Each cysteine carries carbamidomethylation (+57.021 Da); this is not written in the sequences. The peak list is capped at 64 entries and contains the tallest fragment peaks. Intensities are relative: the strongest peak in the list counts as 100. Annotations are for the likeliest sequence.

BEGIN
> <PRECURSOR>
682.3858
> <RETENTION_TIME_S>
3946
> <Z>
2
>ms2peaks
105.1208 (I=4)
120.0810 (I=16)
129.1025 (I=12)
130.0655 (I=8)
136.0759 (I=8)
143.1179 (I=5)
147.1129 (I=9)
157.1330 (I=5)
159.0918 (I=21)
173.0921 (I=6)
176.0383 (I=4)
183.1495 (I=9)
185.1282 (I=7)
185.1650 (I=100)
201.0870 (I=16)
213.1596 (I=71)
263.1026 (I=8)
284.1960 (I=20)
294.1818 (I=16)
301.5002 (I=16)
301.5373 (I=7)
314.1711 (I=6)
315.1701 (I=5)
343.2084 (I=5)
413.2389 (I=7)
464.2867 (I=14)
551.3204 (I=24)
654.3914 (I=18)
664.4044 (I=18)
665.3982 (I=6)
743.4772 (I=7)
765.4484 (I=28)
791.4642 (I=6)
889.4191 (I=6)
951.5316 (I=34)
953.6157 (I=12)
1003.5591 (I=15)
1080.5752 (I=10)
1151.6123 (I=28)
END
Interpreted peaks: 120.0810 F immonium; 129.1025 y1-H2O; 147.1129 y1; 157.1330 int. LA-CO; 159.0918 W immonium; 173.0921 int. AE-CO; 185.1282 int. LA; 185.1650 a2; 201.0870 int. AE; 213.1596 b2; 284.1960 b3; 294.1818 y2; 314.1711 int. LAE; 413.2389 b4; 464.2867 y4; 551.3204 y5; 664.4044 y6; 765.4484 y7; 951.5316 y8; 1080.5752 y9; 1151.6123 y10
Proposed peptides:
* VLAEWTLSGLFK (prob. 99%)
Elemental formula: C66H102N14O17 | Theoretical neutral mass: 1362.7547 Da | Precursor error: +1.7 ppm | Matched intensity: 76% | Bond coverage: 9 of 11 | Source protein: NAD(P)/FAD-dependent oxidoreductase (OGH68_17245, A0ABY6IB34) | Position in protein: 424-435 | Order taken from the database: V1-L2, G9-L10

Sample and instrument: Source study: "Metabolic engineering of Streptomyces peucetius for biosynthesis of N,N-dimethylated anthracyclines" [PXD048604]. The biological material was derived from Streptomyces peucetius subsp. caesius. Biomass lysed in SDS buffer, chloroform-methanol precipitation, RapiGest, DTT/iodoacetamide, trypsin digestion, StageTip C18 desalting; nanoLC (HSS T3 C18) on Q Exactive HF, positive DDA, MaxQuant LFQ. Protein digestion was performed with trypsin. Which instrument and fragmentation? Q Exactive HF and HCD.